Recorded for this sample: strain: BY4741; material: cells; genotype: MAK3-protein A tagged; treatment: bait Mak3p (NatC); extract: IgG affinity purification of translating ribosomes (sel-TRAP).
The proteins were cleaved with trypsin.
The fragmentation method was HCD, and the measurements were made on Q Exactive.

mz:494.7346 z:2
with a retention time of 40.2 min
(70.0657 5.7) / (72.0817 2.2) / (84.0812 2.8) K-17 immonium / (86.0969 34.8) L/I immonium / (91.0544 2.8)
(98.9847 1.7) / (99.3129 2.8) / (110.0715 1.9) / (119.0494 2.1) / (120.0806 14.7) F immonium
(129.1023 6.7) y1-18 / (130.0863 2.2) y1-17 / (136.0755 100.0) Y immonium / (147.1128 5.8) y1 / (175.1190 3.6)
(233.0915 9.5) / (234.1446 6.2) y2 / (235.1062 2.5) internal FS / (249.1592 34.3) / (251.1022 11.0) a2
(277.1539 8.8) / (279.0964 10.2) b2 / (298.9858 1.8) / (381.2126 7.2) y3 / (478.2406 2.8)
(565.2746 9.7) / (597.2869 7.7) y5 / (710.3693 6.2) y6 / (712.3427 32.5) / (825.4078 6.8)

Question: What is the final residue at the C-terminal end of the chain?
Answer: Residue: lysine (K).

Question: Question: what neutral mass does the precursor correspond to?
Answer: 987.455 Da = 2 × (m/z − 1.00728).

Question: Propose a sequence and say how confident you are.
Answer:
1) YDITDFSK - 99%

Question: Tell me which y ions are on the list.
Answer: y1, y2, y3, y5 and y6.

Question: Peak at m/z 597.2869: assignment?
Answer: It is y5 at m/z 597.2869: the last 5 residues (TDFSK), charge 1+.

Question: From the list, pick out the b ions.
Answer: b2.